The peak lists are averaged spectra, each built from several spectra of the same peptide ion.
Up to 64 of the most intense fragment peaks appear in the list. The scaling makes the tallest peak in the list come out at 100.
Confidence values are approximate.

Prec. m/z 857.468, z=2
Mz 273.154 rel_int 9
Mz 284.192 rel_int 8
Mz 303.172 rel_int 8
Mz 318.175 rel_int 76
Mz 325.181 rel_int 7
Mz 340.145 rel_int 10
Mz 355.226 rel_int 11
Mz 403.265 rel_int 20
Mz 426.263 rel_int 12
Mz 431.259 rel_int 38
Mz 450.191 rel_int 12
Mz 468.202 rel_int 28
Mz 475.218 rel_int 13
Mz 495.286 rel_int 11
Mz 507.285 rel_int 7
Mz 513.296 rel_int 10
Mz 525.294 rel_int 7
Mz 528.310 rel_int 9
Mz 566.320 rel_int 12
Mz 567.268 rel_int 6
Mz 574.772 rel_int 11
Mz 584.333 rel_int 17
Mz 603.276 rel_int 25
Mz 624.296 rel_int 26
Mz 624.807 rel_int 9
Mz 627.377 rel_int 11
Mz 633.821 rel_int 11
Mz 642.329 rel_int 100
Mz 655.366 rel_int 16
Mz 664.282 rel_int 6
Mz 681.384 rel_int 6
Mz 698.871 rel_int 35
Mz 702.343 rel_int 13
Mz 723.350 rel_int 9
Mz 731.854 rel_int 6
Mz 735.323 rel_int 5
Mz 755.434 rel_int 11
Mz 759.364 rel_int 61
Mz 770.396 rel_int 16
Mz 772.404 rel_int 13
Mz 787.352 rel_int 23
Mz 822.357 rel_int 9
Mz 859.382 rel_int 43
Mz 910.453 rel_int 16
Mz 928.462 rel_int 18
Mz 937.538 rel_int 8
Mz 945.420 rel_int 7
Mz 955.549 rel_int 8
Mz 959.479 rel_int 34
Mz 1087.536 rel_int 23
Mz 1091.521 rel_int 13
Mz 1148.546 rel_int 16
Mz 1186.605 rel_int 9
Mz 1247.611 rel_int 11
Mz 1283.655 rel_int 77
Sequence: AVFLPVQTVGVQGDQR (0.99)
Molecular formula: C76H124N22O23; Calculated mass: 1712.9210 Da; Intensity explained: 60%; Backbone bonds with an ion: 11 of 15
Fragment matches: 303.172 y2, 318.175 b3, 325.181 internal PVQ, 403.265 a4, 431.259 b4, 475.218 y4, 525.294 internal PVQTV, 528.310 b5, 603.276 y5, 627.377 b6, 633.821 y12-17^2+, 642.329 y12^2+, 698.871 y13^2+, 702.343 y6, 755.434 b7, 759.364 y7, 772.404 y14^2+, 937.538 b9-18, 955.549 b9, 959.479 y9, 1087.536 y10, 1186.605 y11, 1283.655 y12

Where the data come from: Sample from Zea mays. Peptide fragmentation: CID.